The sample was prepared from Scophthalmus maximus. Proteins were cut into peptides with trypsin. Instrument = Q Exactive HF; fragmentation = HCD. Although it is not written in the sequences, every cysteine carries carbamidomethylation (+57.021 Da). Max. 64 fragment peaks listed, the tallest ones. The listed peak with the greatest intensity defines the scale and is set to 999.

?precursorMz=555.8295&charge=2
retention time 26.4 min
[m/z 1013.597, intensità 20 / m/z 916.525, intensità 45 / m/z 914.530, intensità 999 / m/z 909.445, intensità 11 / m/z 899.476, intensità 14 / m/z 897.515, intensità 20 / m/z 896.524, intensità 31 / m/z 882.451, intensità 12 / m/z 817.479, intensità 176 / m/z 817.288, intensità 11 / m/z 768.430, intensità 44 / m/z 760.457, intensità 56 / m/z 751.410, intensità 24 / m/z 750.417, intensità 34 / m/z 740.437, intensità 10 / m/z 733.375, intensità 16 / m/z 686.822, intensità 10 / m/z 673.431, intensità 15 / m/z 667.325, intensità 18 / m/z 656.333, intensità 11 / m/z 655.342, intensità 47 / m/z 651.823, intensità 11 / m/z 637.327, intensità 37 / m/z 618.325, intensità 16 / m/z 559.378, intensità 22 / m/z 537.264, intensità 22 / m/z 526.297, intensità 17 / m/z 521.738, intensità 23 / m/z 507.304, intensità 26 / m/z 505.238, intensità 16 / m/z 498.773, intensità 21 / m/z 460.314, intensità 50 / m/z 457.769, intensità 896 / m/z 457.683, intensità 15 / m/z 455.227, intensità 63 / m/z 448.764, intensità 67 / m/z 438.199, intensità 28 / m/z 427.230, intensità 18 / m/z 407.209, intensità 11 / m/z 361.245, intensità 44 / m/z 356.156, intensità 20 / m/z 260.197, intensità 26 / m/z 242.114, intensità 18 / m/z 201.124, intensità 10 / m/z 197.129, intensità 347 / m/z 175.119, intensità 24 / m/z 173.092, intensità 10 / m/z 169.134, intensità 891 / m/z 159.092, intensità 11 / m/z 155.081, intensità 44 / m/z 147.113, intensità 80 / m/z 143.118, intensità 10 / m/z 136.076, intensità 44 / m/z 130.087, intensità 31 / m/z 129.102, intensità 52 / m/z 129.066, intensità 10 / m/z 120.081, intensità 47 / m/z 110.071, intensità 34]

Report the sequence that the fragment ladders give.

A precursor at m/z 555.8295 with charge 2+ means a neutral mass of 1109.644 Da.

y ladder as read from the C-terminus, with water plus a proton (19.018) as the base:
y1 147.113: +128.095 = K
y2 260.197: +113.084 = L/I
y3 361.245: +101.048 = T
y4 460.314: +99.069 = V
y5 559.378: +99.064 = V
y6 673.431: +114.053 = N
y7 760.457: +87.026 = S
y8 817.479: +57.022 = G
y9 914.530: +97.051 = P
y10 1013.597: +99.067 = V
Remaining mass between the last y ion and MH+: 97.05 = P

b ladder as read from the N-terminus, with a proton (1.007) as the base:
b2 197.129: +196.122 = a gap consistent with P + V
b ion 750.417: +553.288 = a gap of unknown composition
Remainder from the last b ion to MH+ minus water: 342.22 = a gap of unknown composition

PVPGSNVVTLK matches; calculated mass 1109.644 Da. The steps do not tell L from I, so the letters chosen there are not shown by the ladders.

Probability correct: 99%
Peak identities: 129.102 = y1-H2O; 130.087 = y1-NH3; 147.113 = y1; 155.081 = internal-PG; 169.134 = a2; 197.129 = b2; 201.124 = internal-VT; 242.114 = internal-PGS; 260.197 = y2; 356.156 = internal-PGSN; 361.245 = y3; 448.764 = y9-H2O++; 455.227 = internal-PGSNV; 457.769 = y9++; 460.314 = y4; 507.304 = y10++; 559.378 = y5; 673.431 = y6; 750.417 = b8; 760.457 = y7; 817.479 = y8; 896.524 = y9-H2O; 914.530 = y9; 1013.597 = y10